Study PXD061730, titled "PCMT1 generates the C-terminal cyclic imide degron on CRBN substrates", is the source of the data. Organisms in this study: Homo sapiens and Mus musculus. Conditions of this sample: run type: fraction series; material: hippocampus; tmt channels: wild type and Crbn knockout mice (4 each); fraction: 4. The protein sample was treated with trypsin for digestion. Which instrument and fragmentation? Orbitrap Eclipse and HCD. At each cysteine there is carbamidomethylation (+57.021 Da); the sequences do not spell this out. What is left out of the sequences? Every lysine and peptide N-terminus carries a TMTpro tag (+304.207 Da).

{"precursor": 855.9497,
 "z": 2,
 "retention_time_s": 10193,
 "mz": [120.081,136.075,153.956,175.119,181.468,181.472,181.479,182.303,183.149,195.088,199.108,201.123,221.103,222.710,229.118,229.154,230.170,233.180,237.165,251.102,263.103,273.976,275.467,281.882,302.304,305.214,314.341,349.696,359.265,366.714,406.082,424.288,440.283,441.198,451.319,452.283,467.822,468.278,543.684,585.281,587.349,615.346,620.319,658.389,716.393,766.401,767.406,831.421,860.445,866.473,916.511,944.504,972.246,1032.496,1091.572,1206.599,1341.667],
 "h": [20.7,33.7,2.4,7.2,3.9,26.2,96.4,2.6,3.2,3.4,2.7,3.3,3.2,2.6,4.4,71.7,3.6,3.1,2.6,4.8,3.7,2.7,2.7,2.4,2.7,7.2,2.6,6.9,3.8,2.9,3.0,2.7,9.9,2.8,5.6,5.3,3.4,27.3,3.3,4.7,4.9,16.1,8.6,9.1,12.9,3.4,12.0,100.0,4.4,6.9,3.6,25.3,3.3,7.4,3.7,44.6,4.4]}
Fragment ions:
- 229.154: y2 +PL
- 468.278: b1 +Y
- 615.346: b2 +F
- 716.393: b3 +T
- 831.421: b4 +D
- 944.504: b5 +L
- 1091.572: b6 +F
- 1206.599: b7 +D
- 440.283: a1
- 587.349: a2
- 916.511: a5
- 201.123: int(DL-CO)
- 229.118: int(DL)
- 263.103: int(FD)
- 120.081: Imm-F
- 136.075: Imm-Y
- 305.214: whole tag
Leading candidate: YFTDLFDYLPL, 0.99
Elemental formula: C79[13C]7H120N12[15N]2O22; Calculated monoisotopic mass: 1709.8877 Da; Mass error: -1.7 ppm; Explained intensity: 58%; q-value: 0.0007; Peptide ends: one end was not made by the enzyme